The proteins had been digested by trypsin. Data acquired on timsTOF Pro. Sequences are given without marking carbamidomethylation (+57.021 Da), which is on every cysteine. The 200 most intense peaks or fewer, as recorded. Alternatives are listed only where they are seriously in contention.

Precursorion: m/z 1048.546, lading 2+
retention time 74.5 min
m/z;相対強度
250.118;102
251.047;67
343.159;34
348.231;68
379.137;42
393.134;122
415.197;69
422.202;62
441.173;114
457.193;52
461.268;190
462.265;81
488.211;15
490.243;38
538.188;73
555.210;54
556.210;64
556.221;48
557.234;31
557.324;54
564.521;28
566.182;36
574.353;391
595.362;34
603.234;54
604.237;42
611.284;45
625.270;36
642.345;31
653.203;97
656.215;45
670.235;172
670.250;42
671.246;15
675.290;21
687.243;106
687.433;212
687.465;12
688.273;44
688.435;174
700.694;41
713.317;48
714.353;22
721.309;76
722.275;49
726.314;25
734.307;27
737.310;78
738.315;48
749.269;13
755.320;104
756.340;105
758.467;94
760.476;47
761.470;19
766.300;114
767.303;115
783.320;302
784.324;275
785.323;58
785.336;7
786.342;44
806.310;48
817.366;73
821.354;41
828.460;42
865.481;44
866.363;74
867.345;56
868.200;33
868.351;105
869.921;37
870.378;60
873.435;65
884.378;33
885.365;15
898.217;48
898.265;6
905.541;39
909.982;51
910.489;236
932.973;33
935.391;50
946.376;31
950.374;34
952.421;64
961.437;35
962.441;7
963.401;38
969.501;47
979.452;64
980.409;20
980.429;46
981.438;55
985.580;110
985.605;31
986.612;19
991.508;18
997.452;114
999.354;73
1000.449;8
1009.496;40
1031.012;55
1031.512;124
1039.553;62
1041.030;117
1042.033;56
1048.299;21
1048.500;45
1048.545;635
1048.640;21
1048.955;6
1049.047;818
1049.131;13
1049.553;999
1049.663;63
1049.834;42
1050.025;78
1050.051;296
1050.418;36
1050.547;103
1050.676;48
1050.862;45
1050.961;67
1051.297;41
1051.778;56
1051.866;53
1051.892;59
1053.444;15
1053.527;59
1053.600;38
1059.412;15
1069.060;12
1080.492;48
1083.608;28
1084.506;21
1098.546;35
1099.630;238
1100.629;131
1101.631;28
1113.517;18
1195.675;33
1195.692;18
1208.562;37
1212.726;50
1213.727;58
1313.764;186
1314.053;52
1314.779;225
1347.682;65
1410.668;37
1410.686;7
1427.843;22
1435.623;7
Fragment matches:
ion	m/z
y4	461.268
y5 +I	574.353
y6 +L	687.433
y7 +A	758.467
y9 +NL	985.605
y10 +N	1099.630
y11 +L	1212.726
y12 +T	1313.764
y15^2 +NDI	828.460
y16^2 +Y	909.982
y17^2 +Y	991.508
b3 +NYY	441.173
b4 +N	555.210
b5 +D	670.250
b6 +I	783.320
b7 +T	884.378
b8 +L	997.452
y5-NH3	557.324
y11-NH3	1195.692
b4-NH3	538.188
b5-NH3	653.203
b6-NH3	766.300
b7-H2O	866.363
b7-NH3	867.345
b8-H2O	979.452
b8-NH3	980.429
a2	250.118
precursor-H2O^2	1039.553
precursor^2	1048.545
NDI internal	343.159
YND internal	393.134
y6 13C	688.435
b6 13C	784.324
b6 13C2	785.323
b8-NH3 13C	981.438
y9 13C	986.612
precursor^2 13C	1049.047
precursor^2 13C2	1049.553
y10 13C	1100.629
y10 13C2	1101.631
y11 13C	1213.727
Top hit: NYYNDITLNNLALINSLK (secure)
Modifications: none
Calculated mass: 2095.0950 Da
Intensity explained: 52%
Backbone bonds with an ion: 13 of 17
Neutral mass: 2095.077 Da
Residues whose order the peaks leave open: N10-L11, N15-K18